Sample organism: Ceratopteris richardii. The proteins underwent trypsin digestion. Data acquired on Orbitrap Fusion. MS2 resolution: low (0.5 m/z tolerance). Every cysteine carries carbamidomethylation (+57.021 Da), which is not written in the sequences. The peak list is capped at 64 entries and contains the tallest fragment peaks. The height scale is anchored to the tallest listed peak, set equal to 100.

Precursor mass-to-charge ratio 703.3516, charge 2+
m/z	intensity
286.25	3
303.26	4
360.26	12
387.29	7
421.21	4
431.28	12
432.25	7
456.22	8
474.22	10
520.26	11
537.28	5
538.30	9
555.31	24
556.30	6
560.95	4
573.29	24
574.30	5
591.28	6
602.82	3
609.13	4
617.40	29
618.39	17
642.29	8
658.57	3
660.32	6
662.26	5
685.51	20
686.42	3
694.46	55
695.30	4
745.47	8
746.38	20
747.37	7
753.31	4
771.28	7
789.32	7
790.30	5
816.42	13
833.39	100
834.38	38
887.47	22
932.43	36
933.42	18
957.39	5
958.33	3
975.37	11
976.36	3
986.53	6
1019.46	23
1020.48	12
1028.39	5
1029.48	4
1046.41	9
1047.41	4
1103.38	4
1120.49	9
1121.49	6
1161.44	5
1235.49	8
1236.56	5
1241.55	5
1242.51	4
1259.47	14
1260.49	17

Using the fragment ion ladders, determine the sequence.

For precursor m/z 703.3516 and charge 2+: neutral mass 1404.689 Da.

y ions, from the C-terminus, starting at water plus a proton (19.018):
y(n) 303.26: +284.24 = possibly F + H, or H + M(+15.99), or K/Q + R (order not shown)
y(n) 360.26: +57.00 = G
y(n) 431.28: +71.02 = A
y(n) 617.40: +186.12 = W
y(n) 746.38: +128.98 = E
y(n) 833.39: +87.01 = S
y(n) 932.43: +99.04 = V
y(n) 1019.46: +87.03 = S
y(n) 1120.49: +101.03 = T
y(n) 1235.49: +115.00 = D
The last y ion falls 170.21 short of MH+, which corresponds to possibly A + V, or G + L/I (order not shown)

From the N-terminus, the b series, with one proton (1.007) as its origin:
b(n) 387.29: +386.28 = an unread stretch
b(n) 474.22: +86.93 = S
b(n) 573.29: +99.07 = V
b(n) 660.32: +87.03 = S
b(n) 789.32: +129.00 = E
b(n) 975.37: +186.05 = W
b(n) 1046.41: +71.04 = A
b(n) 1103.38: +56.97 = G
b(n) 1259.47: +156.09 = possibly R, or G + V (order not shown)
Final b -> MH+ less water: 128.22 = K/Q

Together the steps give [170.21]DTSVSEWAG[156.09](K/Q), with each open stretch written as its mass.

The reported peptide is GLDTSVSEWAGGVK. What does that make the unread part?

170.21 Da is GL, whose residues add up to 170.106.
156.09 Da is GV, whose residues add up to 156.090.
The peptide's calculated mass is 1404.689 Da.

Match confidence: 0.99
Peak annotations:
303.26: y3
360.26: y4
387.29: b4
431.28: y5
456.22: b5-H2O
474.22: b5
555.31: b6-H2O
556.30: b6-H2O 13C
560.95: y11^2
573.29: b6
574.30: b6 13C
617.40: y6
642.29: b7-H2O
660.32: b7
694.46: p-H2O^2
746.38: y7
747.37: y7 13C
771.28: b8-H2O
789.32: b8
816.42: y8-NH3
833.39: y8
834.38: y8 13C
932.43: y9
933.42: y9 13C
957.39: b9-H2O
958.33: b9-H2O 13C
975.37: b9
976.36: b9 13C
1019.46: y10
1020.48: y10 13C
1028.39: b10-H2O
1029.48: b10-H2O 13C
1046.41: b10
1047.41: b10 13C
1103.38: b11
1120.49: y11
1121.49: y11 13C
1235.49: y12
1236.56: y12 13C
1241.55: b13-H2O
1242.51: b13-H2O 13C
1259.47: b13